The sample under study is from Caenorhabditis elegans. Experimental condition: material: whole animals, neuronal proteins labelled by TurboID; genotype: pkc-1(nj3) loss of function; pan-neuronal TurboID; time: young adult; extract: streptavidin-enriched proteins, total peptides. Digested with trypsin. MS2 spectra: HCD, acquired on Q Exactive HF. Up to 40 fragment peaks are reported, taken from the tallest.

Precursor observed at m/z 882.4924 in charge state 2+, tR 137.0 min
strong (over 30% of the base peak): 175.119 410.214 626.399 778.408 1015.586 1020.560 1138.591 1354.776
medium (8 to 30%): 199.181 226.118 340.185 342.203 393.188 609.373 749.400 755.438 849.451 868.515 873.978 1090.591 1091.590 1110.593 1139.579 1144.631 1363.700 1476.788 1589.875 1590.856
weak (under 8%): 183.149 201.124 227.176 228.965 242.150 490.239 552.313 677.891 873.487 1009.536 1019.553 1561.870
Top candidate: VN[Ammonia-loss]GRPLEFLEPQILR (more likely than not)
Measured neutral mass: 1762.970 Da
Annotation:
| m/z | ion |
|---|---|
| 175.12 | y1 |
| 199.18 | int. IL-28 |
| 226.12 | a3 |
| 227.18 | int. IL |
| 242.15 | int. QI |
| 340.19 | int. PLE |
| 393.19 | b4-17 |
| 410.21 | b4 |
| 490.24 | b5-17 |
| 609.37 | y5-17 |
| 626.40 | y5 |
| 677.89 | y11^2 |
| 749.40 | b7 |
| 755.44 | y6 |
| 868.52 | y7 |
| 873.49 | precursor-18^2 |
| 873.98 | precursor-17^2 |
| 1009.54 | b9 |
| 1015.59 | y8 |
| 1110.59 | a10 |
| 1138.59 | b10 |
| 1144.63 | y9 |
| 1354.78 | y11 |
| 1363.70 | b12 |
| 1476.79 | b13 |
| 1561.87 | a14 |
| 1589.88 | b14 |